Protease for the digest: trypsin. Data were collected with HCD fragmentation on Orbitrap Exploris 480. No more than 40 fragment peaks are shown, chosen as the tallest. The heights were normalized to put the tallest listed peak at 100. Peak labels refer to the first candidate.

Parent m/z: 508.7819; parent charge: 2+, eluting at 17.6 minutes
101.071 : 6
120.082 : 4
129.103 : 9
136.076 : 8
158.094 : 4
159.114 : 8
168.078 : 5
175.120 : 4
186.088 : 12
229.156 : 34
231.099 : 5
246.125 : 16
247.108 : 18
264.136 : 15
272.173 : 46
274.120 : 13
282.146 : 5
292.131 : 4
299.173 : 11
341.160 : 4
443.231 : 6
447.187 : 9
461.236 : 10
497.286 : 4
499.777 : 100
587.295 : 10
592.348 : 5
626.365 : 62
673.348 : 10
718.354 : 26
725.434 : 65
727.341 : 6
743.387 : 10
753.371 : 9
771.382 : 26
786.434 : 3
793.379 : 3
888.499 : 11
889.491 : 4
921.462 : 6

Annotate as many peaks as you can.
m/z 229.156: y2
m/z 626.365: y6
m/z 725.434: y7
m/z 888.499: y8
m/z 292.131: b2
m/z 443.231: b8 2+
m/z 274.120: b2-H2O
m/z 587.295: b5-NH3
m/z 771.382: b7-NH3
m/z 101.071: a1
m/z 264.136: a2
m/z 499.777: p-H2O 2+
m/z 282.146: internal-PSP
m/z 136.076: imm(Y)

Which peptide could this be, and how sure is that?
QYVGRPSPL (prob. 99%)

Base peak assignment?
For m/z 499.777, the assignment is p-H2O 2+: the whole peptide after loss of water.

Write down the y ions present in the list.
y2, y6, y7 and y8.

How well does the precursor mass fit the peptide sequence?
Against the calculated m/z of 508.7798, the error is +4.1 ppm.

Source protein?
Tryptophan synthase beta chain (trpB, A0A6N7IPU5, Desulfofundulus thermobenzoicus), residues 52 to 60; it is shared, with other genes numbering 1.